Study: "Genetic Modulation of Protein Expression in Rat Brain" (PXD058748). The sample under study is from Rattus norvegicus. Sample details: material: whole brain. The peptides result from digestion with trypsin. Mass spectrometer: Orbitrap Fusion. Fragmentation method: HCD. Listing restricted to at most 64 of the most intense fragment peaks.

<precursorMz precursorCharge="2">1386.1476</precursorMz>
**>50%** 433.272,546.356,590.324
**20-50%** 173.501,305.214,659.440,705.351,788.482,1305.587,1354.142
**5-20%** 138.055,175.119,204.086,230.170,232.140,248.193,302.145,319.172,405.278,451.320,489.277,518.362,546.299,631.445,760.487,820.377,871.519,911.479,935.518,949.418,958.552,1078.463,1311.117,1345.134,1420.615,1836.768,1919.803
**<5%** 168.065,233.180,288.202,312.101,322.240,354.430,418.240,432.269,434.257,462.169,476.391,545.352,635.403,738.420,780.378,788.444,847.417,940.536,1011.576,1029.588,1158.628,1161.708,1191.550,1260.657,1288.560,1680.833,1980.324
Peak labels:
| m/z | ion |
|---|---|
| 433.272 | b1 |
| 590.324 | y6 |
| 546.356 | b2 |
| 659.440 | b3 |
| 705.351 | y7 |
| 788.482 | b4 |
| 1354.142 | p-CH4SO(2+) |
| 1305.587 | y12 |
| 305.214 | cleaved tag |
| 319.172 | y3 |
| 405.278 | a1 |
| 518.362 | a2 |
| 949.418 | y9 |
| 489.277 | y5 |
| 1078.463 | y10 |
| 175.119 | y1 |
| 820.377 | y8 |
| 760.487 | a4 |
| 871.519 | b5-CH4SO |
| 1836.768 | y17 |
| 302.145 | y3-NH3 |
| 631.445 | a3 |
| 1420.615 | y13 |
| 1919.803 | y18-CH4SO |
| 232.140 | y2 |
| 935.518 | b5 |
| 958.552 | b6-CH4SO |
| 1191.550 | y11 |
| 1158.628 | b8-CH4SO |
| 1288.560 | y12-NH3 |
| 1029.588 | b7-CH4SO |
| 418.240 | y4 |
Proposed sequence: [+304.2071]-QILEM[+15.9949]SAEEDNLEEDDTAVSGR
Posterior probability: 0.99
Alternatives: none close
PTMs: a TMTpro tag on the N-terminus and oxidation on M5
Calculated monoisotopic mass: 2770.2776 Da
Error: +1.1 ppm
Protein match: Protein bassoon (Bsn, O88778)
Position in protein: 842-863
Organism: Rattus norvegicus
Neutral mass: 2770.281 Da